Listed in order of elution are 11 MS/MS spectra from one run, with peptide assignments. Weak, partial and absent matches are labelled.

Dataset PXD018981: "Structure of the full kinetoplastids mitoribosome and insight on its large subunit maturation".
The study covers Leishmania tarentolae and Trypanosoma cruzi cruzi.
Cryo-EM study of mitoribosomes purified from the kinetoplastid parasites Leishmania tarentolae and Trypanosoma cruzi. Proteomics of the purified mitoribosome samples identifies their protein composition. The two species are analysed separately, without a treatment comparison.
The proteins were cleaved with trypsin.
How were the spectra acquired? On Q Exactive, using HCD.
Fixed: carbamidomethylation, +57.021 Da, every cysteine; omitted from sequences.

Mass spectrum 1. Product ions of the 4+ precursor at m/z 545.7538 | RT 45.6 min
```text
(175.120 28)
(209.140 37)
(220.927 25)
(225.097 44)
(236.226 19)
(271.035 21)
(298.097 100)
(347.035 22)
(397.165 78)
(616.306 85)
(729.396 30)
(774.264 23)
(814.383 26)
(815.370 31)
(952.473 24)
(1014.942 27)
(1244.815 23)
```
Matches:
* CHVPGTSKECGTHLAGESPR (prob. 0.90)
Mods: only the fixed ones | Backbone bonds with an ion: 5 of 19 | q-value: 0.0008
What each peak is: 175.120 = y1, 616.306 = y6, 729.396 = y7, 298.097 = b2, 397.165 = b3

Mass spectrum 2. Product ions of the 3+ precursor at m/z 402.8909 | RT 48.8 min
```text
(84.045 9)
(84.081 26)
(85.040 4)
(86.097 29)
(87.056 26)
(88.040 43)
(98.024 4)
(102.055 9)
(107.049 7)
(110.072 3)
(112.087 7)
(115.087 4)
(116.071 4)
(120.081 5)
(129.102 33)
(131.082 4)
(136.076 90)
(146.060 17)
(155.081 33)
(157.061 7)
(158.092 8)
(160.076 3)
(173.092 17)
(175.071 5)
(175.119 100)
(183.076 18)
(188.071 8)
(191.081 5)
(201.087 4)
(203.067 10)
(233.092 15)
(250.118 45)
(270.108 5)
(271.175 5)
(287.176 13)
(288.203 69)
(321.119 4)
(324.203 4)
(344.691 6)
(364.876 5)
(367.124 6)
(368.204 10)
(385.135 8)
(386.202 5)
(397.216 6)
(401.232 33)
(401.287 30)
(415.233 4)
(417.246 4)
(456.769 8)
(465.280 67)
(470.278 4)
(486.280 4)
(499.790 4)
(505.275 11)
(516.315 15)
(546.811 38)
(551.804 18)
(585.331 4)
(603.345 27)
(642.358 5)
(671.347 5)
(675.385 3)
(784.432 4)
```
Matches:
* NYKLDRELR (prob. 0.99)
Mods: none | Backbone bonds with an ion: 8 of 8 | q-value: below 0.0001
What each peak is: 175.119 = y1, 288.203 = y2, 417.246 = y3, 287.176 = y4^2, 344.691 = y5^2, 401.232 = y6^2, 465.280 = y7^2, 546.811 = y8^2, 364.876 = y8^3, 158.092 = y1-17, 271.175 = y2-17, 671.347 = y5-17, 784.432 = y6-17, 456.769 = y7-17^2, 87.056 = a1, 250.118 = a2, 397.216 = p-17^3, 84.045 = E-18 immonium, 84.081 = K-17 immonium, 86.097 = L/I immonium, 88.040 = D immonium, 102.055 = E immonium, 112.087 = R-17 immonium, 136.076 = Y immonium

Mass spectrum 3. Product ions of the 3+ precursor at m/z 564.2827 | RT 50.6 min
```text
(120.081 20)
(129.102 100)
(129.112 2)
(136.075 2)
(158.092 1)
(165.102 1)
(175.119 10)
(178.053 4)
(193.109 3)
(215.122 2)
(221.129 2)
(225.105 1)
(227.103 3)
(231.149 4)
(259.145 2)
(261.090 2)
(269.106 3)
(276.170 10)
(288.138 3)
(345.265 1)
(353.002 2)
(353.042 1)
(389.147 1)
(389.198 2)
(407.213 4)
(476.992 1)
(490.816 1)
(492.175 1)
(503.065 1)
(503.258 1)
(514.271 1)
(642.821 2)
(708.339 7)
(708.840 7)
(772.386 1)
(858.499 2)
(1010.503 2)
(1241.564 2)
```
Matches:
* FKMEQPEAARAQER (prob. 0.90)
Mods: none | Backbone bonds with an ion: 6 of 13 | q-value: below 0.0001
What each peak is: 175.119 = y1, 503.258 = y4, 514.271 = y9^2, 642.821 = y11^2, 708.339 = y12^2, 772.386 = y13^2, 276.170 = b2, 407.213 = b3, 158.092 = y1-17, 1010.503 = y9-17, 259.145 = b2-17, 389.198 = b3-18, 389.147 = internal-MEQ, 120.081 = F immonium, 708.840 = y12^2 13C

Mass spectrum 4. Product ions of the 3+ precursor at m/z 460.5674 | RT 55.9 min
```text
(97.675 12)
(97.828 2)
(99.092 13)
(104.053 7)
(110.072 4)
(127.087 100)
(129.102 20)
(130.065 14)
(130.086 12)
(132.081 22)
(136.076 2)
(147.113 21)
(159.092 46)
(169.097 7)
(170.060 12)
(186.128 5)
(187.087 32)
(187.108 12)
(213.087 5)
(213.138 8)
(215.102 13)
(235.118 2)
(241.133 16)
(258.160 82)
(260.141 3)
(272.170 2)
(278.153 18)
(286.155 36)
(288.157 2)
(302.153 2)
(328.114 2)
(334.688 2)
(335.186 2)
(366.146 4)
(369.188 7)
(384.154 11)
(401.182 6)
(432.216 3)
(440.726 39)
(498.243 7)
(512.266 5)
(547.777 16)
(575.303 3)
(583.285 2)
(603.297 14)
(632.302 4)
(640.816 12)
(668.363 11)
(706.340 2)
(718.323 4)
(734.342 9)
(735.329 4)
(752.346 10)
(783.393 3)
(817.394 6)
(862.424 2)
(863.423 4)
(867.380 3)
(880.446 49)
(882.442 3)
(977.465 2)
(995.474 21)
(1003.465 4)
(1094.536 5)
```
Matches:
* VWVDPDRPHMK (prob. 0.99)
Mods: none | Backbone bonds with an ion: 9 of 10 | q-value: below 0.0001
What each peak is: 147.113 = y1, 278.153 = y2, 512.266 = y4, 668.363 = y5, 334.688 = y5^2, 783.393 = y6, 880.446 = y7, 440.726 = y7^2, 995.474 = y8, 498.243 = y8^2, 1094.536 = y9, 547.777 = y9^2, 640.816 = y10^2, 286.155 = b2, 129.102 = y1-18, 130.086 = y1-17, 260.141 = y2-18, 862.424 = y7-18, 863.423 = y7-17, 432.216 = y7-17^2, 977.465 = y8-18, 632.302 = y10-17^2, 258.160 = a2, 187.108 = internal-VD-28, 213.087 = internal-DP, 215.102 = internal-VD, 235.118 = internal-PH, 328.114 = internal-DPD, 369.188 = internal-PDR, 401.182 = internal-WVD, 603.297 = internal-PDRPH, 734.342 = internal-PDRPHM, 104.053 = M immonium, 110.072 = H immonium, 159.092 = W immonium

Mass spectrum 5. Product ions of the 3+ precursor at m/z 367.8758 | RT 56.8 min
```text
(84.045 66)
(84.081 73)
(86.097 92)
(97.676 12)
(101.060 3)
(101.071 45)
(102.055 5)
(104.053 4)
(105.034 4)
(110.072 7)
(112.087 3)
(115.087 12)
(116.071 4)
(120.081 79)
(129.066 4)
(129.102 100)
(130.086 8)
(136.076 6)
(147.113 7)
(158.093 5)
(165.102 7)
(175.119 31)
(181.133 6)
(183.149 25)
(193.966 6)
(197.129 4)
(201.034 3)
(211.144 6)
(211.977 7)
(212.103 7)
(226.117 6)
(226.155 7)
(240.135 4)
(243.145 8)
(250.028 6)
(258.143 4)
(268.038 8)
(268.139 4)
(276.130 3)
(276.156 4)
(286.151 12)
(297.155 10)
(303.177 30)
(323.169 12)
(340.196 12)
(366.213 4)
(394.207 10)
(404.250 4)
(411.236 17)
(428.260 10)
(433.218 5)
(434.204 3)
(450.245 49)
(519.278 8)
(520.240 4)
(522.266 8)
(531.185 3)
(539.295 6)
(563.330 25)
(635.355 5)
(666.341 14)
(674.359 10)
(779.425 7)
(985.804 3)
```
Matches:
* KNPAQLFQR (prob. 0.99)
Mods: none | Backbone bonds with an ion: 7 of 8 | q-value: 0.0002
What each peak is: 175.119 = y1, 303.177 = y2, 450.245 = y3, 563.330 = y4, 243.145 = b2, 340.196 = b3, 411.236 = b4, 539.295 = b5, 158.093 = y1-17, 286.151 = y2-17, 433.218 = y3-17, 674.359 = y5-17, 226.117 = b2-17, 323.169 = b3-17, 394.207 = b4-17, 522.266 = b5-17, 635.355 = b6-17, 212.103 = internal-NP, 297.155 = internal-PAQ, 84.045 = Q-17 immonium, 84.081 = K-17 immonium, 86.097 = L/I immonium, 101.071 = Q immonium, 112.087 = R-17 immonium, 120.081 = F immonium

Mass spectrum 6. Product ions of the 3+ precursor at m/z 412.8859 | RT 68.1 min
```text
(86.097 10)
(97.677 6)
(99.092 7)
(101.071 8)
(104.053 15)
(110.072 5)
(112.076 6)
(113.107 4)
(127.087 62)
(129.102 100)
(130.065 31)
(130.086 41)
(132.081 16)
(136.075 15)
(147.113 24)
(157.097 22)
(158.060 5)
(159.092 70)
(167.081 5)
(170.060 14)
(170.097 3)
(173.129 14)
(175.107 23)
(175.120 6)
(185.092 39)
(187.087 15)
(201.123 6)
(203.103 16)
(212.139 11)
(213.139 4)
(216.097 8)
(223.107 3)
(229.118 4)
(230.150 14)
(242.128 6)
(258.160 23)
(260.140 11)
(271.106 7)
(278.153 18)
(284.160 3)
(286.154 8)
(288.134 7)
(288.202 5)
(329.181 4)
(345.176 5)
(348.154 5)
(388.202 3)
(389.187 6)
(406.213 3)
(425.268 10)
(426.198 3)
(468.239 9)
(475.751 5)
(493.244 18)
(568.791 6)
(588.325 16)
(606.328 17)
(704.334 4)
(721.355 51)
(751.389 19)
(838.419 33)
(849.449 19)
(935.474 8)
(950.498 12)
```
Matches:
* TTVPSYYHIR (prob. 0.99)
Mods: none | Backbone bonds with an ion: 8 of 9 | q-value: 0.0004
What each peak is: 175.120 = y1, 288.202 = y2, 425.268 = y3, 588.325 = y4, 751.389 = y5, 838.419 = y6, 935.474 = y7, 468.239 = y7^2, 203.103 = b2, 286.154 = y4-17^2, 185.092 = b2-18, 284.160 = b3-18, 175.107 = a2, 348.154 = internal-PSY, 86.097 = L/I immonium, 110.072 = H immonium, 136.075 = Y immonium
Apparently also in the isolation window: VWTKDLSQMK/3 at m/z 412.55, with 147.113 = y1, 278.153 = y2, 406.213 = y3, 493.244 = y4, 606.328 = y5, 721.355 = y6, 849.449 = y7, 950.498 = y8

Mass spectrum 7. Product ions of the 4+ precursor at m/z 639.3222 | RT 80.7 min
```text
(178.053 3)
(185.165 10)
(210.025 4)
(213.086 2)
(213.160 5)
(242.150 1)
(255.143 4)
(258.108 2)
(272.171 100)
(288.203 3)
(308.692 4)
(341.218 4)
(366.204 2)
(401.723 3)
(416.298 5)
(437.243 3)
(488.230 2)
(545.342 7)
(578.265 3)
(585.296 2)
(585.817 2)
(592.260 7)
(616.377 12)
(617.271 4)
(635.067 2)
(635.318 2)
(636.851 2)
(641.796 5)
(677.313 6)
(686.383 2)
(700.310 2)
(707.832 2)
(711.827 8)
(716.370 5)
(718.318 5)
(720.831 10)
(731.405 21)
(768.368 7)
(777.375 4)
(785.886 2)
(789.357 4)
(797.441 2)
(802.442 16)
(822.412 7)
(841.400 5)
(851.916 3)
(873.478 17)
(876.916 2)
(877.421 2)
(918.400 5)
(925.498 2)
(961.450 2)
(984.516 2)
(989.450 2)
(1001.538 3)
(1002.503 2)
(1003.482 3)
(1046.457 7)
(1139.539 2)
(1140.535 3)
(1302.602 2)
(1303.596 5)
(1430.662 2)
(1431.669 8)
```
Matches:
* REMAETAEAGHVASLQAADAEKLR (prob. 0.99)
Mods: none | Backbone bonds with an ion: 18 of 23 | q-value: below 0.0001
What each peak is: 288.203 = y2, 416.298 = y3, 545.342 = y4, 616.377 = y5, 308.692 = y5^2, 731.405 = y6, 366.204 = y6^2, 802.442 = y7, 401.723 = y7^2, 873.478 = y8, 437.243 = y8^2, 1001.538 = y9, 636.851 = y12^2, 686.383 = y13^2, 488.230 = b4, 617.271 = b5, 718.318 = b6, 789.357 = b7, 918.400 = b8, 1046.457 = b10, 592.260 = b11^2, 641.796 = b12^2, 677.313 = b13^2, 720.831 = b14^2, 777.375 = b15^2, 841.400 = b16^2, 876.916 = b17^2, 984.516 = y9-17, 700.310 = b6-18, 711.827 = b14-18^2, 768.368 = b15-18^2, 635.067 = p-17^4, 242.150 = internal-LQ, 258.108 = internal-EAG, 635.318 = p-17^4 13C, 877.421 = b17^2 13C

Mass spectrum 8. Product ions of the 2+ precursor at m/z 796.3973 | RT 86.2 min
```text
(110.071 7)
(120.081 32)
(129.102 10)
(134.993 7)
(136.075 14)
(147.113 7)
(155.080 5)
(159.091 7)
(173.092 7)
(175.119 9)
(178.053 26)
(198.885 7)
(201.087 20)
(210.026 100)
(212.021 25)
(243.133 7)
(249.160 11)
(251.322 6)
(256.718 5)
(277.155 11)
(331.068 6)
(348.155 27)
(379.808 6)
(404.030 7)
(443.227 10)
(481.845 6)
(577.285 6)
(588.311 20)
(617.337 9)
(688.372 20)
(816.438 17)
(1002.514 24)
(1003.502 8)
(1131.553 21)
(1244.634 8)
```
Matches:
* EAFLEWQAGQREK (prob. 0.99)
Mods: none | Backbone bonds with an ion: 8 of 12 | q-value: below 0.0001
What each peak is: 147.113 = y1, 617.337 = y5, 688.372 = y6, 816.438 = y7, 1002.514 = y8, 1131.553 = y9, 1244.634 = y10, 201.087 = b2, 348.155 = b3, 129.102 = y1-18, 443.227 = b4-18, 173.092 = a2, 243.133 = internal-LE, 120.081 = F immonium, 159.091 = W immonium

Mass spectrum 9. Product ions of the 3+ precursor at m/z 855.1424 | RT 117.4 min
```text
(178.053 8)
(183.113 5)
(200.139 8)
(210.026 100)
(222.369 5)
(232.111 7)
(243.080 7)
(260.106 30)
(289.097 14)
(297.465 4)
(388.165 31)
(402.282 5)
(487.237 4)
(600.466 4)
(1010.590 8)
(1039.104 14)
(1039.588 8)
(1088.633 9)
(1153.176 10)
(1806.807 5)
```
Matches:
* VCQVGPVVTLTINRPTQLNALNR (prob. 0.60)
* other (prob. 0.40)
What each peak is: 1010.590 = y18^2, 1039.104 = y19^2, 1088.633 = y20^2, 260.106 = b2, 388.165 = b3, 487.237 = b4, 232.111 = a2

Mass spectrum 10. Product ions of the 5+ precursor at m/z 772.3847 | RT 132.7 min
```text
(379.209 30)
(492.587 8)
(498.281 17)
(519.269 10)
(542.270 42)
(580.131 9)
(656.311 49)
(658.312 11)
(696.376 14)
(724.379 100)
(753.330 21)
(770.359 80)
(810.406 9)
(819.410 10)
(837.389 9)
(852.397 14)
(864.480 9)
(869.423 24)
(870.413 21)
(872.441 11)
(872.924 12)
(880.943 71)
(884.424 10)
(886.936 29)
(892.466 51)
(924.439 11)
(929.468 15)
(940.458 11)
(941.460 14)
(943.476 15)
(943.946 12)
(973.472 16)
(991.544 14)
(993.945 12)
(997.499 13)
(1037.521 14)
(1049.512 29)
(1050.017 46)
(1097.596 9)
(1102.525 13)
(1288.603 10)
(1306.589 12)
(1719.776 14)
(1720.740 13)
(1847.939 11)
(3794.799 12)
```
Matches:
* LHKGWSTWEYNRDVIPDPRPFPEPAVNNYFGR (prob. 0.90)
Mods: none | Backbone bonds with an ion: 13 of 31 | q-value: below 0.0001
What each peak is: 379.209 = y3, 542.270 = y4, 656.311 = y5, 770.359 = y6, 869.423 = y7, 940.458 = y8, 1037.521 = y9, 519.269 = y9^2, 880.943 = y15^2, 819.410 = y21^3, 1288.603 = b10, 837.389 = b13^2, 886.936 = b14^2, 943.476 = b15^2, 1049.512 = b17^2, 973.472 = b24^3, 753.330 = y6-17, 852.397 = y7-17, 872.441 = y15-17^2, 929.468 = y16-18^2, 498.281 = internal-PRPF, 724.379 = internal-PRPFPE, 1050.017 = b17^2 13C

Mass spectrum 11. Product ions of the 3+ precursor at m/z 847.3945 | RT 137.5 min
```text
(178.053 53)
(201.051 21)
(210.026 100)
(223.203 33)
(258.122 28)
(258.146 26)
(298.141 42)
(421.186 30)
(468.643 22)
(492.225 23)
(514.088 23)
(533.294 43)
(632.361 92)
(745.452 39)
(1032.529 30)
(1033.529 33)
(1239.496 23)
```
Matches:
* WAYAWQFPAEEEGDDIVASVEK (prob. 0.90)
Mods: none | Backbone bonds with an ion: 7 of 21 | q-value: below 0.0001
What each peak is: 533.294 = y5, 632.361 = y6, 745.452 = y7, 1032.529 = y10, 258.122 = b2, 421.186 = b3, 492.225 = b4, 258.146 = y2-18, 298.141 = internal-PAE, 1033.529 = y10 13C